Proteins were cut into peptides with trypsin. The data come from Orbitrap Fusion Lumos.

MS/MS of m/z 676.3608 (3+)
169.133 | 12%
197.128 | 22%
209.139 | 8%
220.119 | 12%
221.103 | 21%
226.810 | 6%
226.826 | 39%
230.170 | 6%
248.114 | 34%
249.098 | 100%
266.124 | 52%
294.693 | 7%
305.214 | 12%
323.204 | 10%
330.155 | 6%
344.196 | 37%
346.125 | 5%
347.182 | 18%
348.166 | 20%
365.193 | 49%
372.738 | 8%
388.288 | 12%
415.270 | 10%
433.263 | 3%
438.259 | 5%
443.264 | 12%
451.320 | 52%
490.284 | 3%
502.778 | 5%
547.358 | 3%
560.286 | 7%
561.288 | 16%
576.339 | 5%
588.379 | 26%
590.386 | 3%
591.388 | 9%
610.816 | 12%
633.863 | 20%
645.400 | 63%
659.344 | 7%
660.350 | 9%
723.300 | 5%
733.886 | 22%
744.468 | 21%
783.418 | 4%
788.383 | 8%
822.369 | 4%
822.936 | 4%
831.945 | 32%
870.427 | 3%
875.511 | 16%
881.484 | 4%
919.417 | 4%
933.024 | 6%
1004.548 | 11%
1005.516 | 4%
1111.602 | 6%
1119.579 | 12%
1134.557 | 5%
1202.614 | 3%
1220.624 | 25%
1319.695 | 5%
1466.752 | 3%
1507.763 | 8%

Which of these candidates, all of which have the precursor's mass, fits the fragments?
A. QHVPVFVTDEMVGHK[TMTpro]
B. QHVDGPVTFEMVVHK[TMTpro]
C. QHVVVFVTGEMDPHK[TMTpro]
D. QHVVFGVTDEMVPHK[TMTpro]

Best fit: A
Looking at matched b and y ions, we get 23 for A, 7 for B, 8 for C and 7 for D.

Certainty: very high, 99%
Marked peaks:
mz,ion
451.320,y1
588.379,y2
294.693,y2++
645.400,y3
323.204,y3++
744.468,y4
372.738,y4++
875.511,y5
438.259,y5++
1004.548,y6
502.778,y6++
1119.579,y7
1220.624,y8
610.816,y8++
1319.695,y9
660.350,y9++
1466.752,y10
733.886,y10++
783.418,y11++
831.945,y12++
881.484,y13++
266.124,b2
365.193,b3
1202.614,y8-H2O
822.936,y12-H2O++
248.114,b2-H2O
249.098,b2-NH3
347.182,b3-H2O
348.166,b3-NH3
1005.516,b9-H2O
1134.557,b10-H2O
169.133,int. VP-CO
197.128,int. VP
344.196,int. PVF
346.125,int. TDE
443.264,int. VPVF
659.344,int. PVFVTD
305.214,intact tag